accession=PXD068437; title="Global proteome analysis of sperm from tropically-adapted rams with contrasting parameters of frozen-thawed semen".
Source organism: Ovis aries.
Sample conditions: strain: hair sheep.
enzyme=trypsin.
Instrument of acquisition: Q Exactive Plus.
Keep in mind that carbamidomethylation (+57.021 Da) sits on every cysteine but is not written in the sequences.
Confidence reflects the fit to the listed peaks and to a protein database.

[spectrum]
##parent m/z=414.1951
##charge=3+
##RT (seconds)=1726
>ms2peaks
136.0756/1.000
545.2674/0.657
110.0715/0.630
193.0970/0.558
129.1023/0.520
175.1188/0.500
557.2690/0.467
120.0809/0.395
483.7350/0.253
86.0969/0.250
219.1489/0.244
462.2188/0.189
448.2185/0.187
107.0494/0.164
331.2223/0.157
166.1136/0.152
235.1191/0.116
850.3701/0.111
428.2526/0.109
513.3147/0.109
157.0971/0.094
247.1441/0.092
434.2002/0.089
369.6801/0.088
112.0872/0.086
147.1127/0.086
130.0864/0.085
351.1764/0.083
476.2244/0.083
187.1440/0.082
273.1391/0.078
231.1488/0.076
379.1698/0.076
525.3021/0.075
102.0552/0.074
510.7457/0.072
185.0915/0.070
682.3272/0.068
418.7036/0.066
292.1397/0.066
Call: GYPSGPHPSADR
Match probability: 99%
Calculated monoisotopic mass: 1239.5632 Da
Precursor error: +0.2 ppm
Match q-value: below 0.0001
Stretches of unproven order: G1-Y2, G5-P6, S9-A10
Fragment matches: 110.0715 = H immonium, 112.0872 = R-NH3 immonium, 136.0756 = Y immonium, 157.0971 = internal PS-CO, 175.1188 = y1, 185.0915 = internal PS, 193.0970 = a2, 235.1191 = internal PH, 273.1391 = y5 2+, 292.1397 = internal GPH, 379.1698 = internal SGPH, 418.7036 = y8 2+, 448.2185 = y4, 462.2188 = y9 2+, 476.2244 = b10 2+, 510.7457 = y10 2+, 545.2674 = y5, 682.3272 = y6